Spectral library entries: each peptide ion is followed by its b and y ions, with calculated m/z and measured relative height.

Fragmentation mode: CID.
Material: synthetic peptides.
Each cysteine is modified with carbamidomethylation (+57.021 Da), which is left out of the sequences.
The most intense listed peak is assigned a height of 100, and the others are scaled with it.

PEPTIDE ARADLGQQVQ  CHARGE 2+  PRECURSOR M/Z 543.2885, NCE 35
	228.146 4 (b2)
	246.145 20 (y2)
	299.183 1 (b3)
	356.690 6 (b7++)
	374.203 10 (y3)
	414.210 17 (b4)
	420.720 21 (b8++)
	470.254 76 (b9++)
	502.262 3 (y4)
	507.770 5 (y9++)
	527.294 22 (b5)
	559.283 8 (y5)
	584.315 5 (b6)
	672.367 7 (y6)
	712.374 25 (b7)
	840.432 39 (b8)
	858.432 5 (y8)
	939.501 100 (b9)

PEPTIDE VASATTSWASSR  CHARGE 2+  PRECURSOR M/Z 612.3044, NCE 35
	175.119 3 (y1)
	258.145 11 (b3)
	262.151 18 (y2)
	329.182 9 (b4)
	347.169 2 (y6++)
	349.183 59 (y3)
	420.220 59 (y4)
	430.230 19 (b5)
	448.217 9 (y8++)
	483.736 4 (y9++)
	527.252 58 (y10++)
	531.277 19 (b6)
	562.770 13 (y11++)
	606.299 53 (y5)
	693.331 84 (y6)
	794.379 99 (y7)
	804.389 15 (b8)
	875.426 22 (b9)
	895.427 100 (y8)
	962.458 15 (b10)
	966.464 23 (y9)
	1049.490 5 (b11)
	1053.496 67 (y10)
	1124.533 4 (y11)

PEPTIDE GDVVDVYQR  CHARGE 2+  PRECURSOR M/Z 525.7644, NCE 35
	173.056 1 (b2)
	175.119 6 (y1)
	272.124 30 (b3)
	303.178 11 (y2)
	371.193 38 (b4)
	390.206 2 (y6++)
	439.740 20 (y7++)
	466.241 44 (y3)
	486.219 12 (b5)
	497.254 2 (y8++)
	565.309 14 (y4)
	585.288 35 (b6)
	680.336 100 (y5)
	748.351 10 (b7)
	779.405 47 (y6)
	876.410 13 (b8)
	878.473 4 (y7)

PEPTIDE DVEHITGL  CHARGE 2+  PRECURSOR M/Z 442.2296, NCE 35
	132.102 9 (y1)
	189.123 50 (y2)
	215.103 26 (b2)
	290.171 24 (y3)
	297.648 1 (b5++)
	335.182 1 (y6++)
	344.145 3 (b3)
	348.172 4 (b6++)
	376.682 27 (b7++)
	384.716 3 (y7++)
	403.255 3 (y4)
	481.204 5 (b4)
	540.314 8 (y5)
	594.288 34 (b5)
	669.357 80 (y6)
	695.336 100 (b6)
	752.357 48 (b7)

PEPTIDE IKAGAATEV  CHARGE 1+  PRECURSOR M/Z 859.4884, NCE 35
	313.223 3 (b3)
	370.245 1 (b4)
	441.282 8 (b5)
	512.319 31 (b6)
	547.272 4 (y6)
	613.367 29 (b7)
	618.309 21 (y7)
	742.409 100 (b8)
	746.404 10 (y8)

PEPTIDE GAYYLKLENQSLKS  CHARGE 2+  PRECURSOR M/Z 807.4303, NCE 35
	234.145 5 (y2)
	292.129 13 (b3)
	347.229 5 (y3)
	403.206 1 (y7++)
	405.231 9 (b7++)
	434.261 12 (y4)
	455.193 21 (b4)
	523.796 8 (y9++)
	526.774 3 (b9++)
	562.320 8 (y5)
	568.277 39 (b5)
	580.338 5 (y10++)
	590.803 3 (b10++)
	634.320 8 (b11++)
	661.869 27 (y11++)
	676.362 45 (y6)
	690.862 3 (b12++)
	696.372 8 (b6)
	743.401 18 (y12++)
	754.909 4 (b13++)
	778.920 10 (y13++)
	809.456 5 (b7)
	918.489 100 (y8)
	938.498 47 (b8)
	1046.584 86 (y9)
	1052.541 15 (b9)
	1159.668 37 (y10)
	1180.600 18 (b10)
	1267.632 19 (b11)
	1322.731 11 (y11)
	1380.716 83 (b12)

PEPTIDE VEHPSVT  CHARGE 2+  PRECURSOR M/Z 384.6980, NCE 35
	120.066 22 (y1)
	219.134 3 (y2)
	229.118 3 (b2)
	275.635 2 (b5++)
	306.166 7 (y3)
	325.169 9 (b6++)
	366.177 30 (b3)
	403.219 21 (y4)
	540.278 6 (y5)
	550.262 6 (b5)
	649.330 100 (b6)
	669.320 1 (y6)

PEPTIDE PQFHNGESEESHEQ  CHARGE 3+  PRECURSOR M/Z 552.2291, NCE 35
	226.119 15 (b2)
	255.627 8 (b4++)
	276.119 8 (y2)
	312.648 33 (b5++)
	315.130 2 (y5++)
	341.159 27 (b6++)
	373.187 8 (b3)
	379.651 4 (y6++)
	405.680 84 (b7++)
	413.178 15 (y3)
	423.167 27 (y7++)
	449.196 24 (b8++)
	487.689 16 (y8++)
	500.210 62 (y4)
	510.246 39 (b4)
	513.717 52 (b9++)
	516.199 11 (y9++)
	573.221 12 (y10++)
	578.239 28 (b10++)
	621.755 7 (b11++)
	624.289 10 (b5)
	629.253 58 (y5)
	641.750 13 (y11++)
	681.310 32 (b6)
	690.284 27 (b12++)
	715.284 64 (y12++)
	754.805 100 (b13++)
	758.295 31 (y6)
	779.314 20 (y13++)
	810.353 29 (b7)
	845.327 79 (y7)
	897.385 6 (b8)
	974.370 32 (y8)
	1026.427 3 (b9)
	1031.391 8 (y9)
	1145.434 5 (y10)
	1155.470 2 (b10)
	1242.502 1 (b11)

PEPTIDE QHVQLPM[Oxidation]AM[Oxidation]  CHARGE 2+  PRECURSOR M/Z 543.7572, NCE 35
	166.053 14 (y1)
	237.090 14 (y2)
	266.125 2 (b2)
	365.193 4 (b3)
	384.126 2 (y3)
	425.716 3 (b7++)
	461.234 10 (b8++)
	479.728 6 (y8++)
	481.179 100 (y4)
	493.252 11 (b4)
	594.263 12 (y5)
	606.336 72 (b5)
	703.389 2 (b6)
	722.321 5 (y6)
	821.390 18 (y7)
	850.424 15 (b7)
	921.461 24 (b8)

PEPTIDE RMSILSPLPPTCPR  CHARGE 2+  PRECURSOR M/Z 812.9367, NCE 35
	272.172 7 (y2)
	288.149 4 (b2)
	375.181 7 (b3)
	393.221 3 (b7++)
	420.723 1 (y7++)
	432.202 5 (y3)
	449.763 2 (b8++)
	469.250 3 (y8++)
	488.265 7 (b4)
	498.289 4 (b9++)
	512.766 2 (y9++)
	533.250 7 (y4)
	546.815 4 (b10++)
	569.308 8 (y10++)
	597.339 3 (b11++)
	601.349 16 (b5)
	625.850 4 (y11++)
	630.303 8 (y5)
	669.366 5 (y12++)
	677.354 11 (b12++)
	688.381 24 (b6)
	725.881 10 (b13++)
	727.356 56 (y6)
	734.886 16 (y13++)
	785.434 33 (b7)
	840.440 6 (y7)
	898.518 100 (b8)
	937.492 58 (y8)
	995.571 10 (b9)
	1024.524 33 (y9)
	1092.623 6 (b10)
	1137.609 18 (y10)
	1193.671 17 (b11)
	1250.693 7 (y11)
	1337.725 19 (y12)
	1353.702 11 (b12)
	1450.755 8 (b13)
	1468.765 31 (y13)

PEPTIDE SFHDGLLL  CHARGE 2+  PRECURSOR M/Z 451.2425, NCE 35
	132.102 10 (y1)
	235.108 9 (b2)
	245.186 18 (y2)
	334.192 2 (y6++)
	372.167 36 (b3)
	385.695 29 (b7++)
	407.727 10 (y7++)
	415.292 2 (y4)
	530.318 1 (y5)
	657.299 30 (b6)
	667.377 17 (y6)
	770.383 100 (b7)

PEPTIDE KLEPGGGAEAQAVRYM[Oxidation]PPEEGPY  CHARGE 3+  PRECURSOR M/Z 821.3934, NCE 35
	279.134 3 (y2)
	336.155 5 (y3)
	465.198 2 (y4)
	604.817 3 (b13++)
	682.868 6 (b14++)
	691.293 2 (y6)
	712.829 1 (y12++)
	764.399 6 (b15++)
	776.859 2 (y13++)
	788.346 47 (y7)
	812.377 6 (y14++)
	837.917 100 (b16++)
	839.426 23 (b9)
	886.443 7 (b17++)
	935.382 3 (y8)
	999.491 15 (b19++)
	1046.476 2 (y20++)
	1064.012 36 (b20++)
	1092.523 31 (b21++)
	1208.627 1 (b13)
	1254.546 3 (y10)

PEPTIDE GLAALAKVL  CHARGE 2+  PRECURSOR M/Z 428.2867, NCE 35
	132.102 20 (y1)
	171.113 7 (b2)
	231.170 26 (y2)
	242.150 9 (b3)
	313.187 23 (b4)
	343.234 10 (y7++)
	359.265 9 (y3)
	362.739 16 (b8++)
	399.776 6 (y8++)
	497.308 18 (b6)
	543.386 26 (y5)
	614.424 12 (y6)
	625.403 32 (b7)
	685.461 19 (y7)
	724.472 100 (b8)